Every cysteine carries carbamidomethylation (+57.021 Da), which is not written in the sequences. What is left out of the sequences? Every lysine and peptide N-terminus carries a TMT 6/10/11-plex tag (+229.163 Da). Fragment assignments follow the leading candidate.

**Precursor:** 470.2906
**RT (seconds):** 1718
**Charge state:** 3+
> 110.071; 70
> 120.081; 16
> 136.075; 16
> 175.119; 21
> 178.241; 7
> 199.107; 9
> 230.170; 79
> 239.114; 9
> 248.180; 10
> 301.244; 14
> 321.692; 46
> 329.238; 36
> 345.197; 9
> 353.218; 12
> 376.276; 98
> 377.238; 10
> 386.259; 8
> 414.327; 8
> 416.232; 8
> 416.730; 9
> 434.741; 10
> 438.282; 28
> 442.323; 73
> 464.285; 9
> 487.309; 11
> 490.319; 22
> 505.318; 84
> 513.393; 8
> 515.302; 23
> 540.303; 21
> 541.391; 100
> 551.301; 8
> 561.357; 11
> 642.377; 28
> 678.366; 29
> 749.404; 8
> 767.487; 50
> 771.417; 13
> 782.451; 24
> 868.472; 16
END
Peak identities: 110.071 Imm-H; 230.170 tag ion; 301.244 a(1); 321.692 y(3)^2; 329.238 b(1); 376.276 y(1); 414.327 a(2); 434.741 y(5)^2; 442.323 b(2); 464.285 parent-H2O^3; 487.309 y(2)-H2O; 505.318 y(2); 513.393 a(3); 541.391 b(3); 642.377 y(3); 767.487 b(5); 771.417 y(4); 868.472 y(5)
Shortlist:
- VLVPEHEK (confidence 99%)
Mods: only the fixed ones | Calculated monoisotopic mass: 1407.8491 Da | Error: +0.6 ppm | Intensity explained: 70% | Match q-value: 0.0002 | Source protein: Prolyl endopeptidase (PREP, A0ABI7VX42) | Measured neutral mass: 1407.850 Da | Order taken from the database: none

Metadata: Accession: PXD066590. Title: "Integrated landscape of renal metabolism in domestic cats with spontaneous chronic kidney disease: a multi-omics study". Origin (species): Felis catus. Sample details: material: kidney medulla. Proteolysis was carried out with trypsin. Acquisition instrument: Orbitrap Fusion Lumos.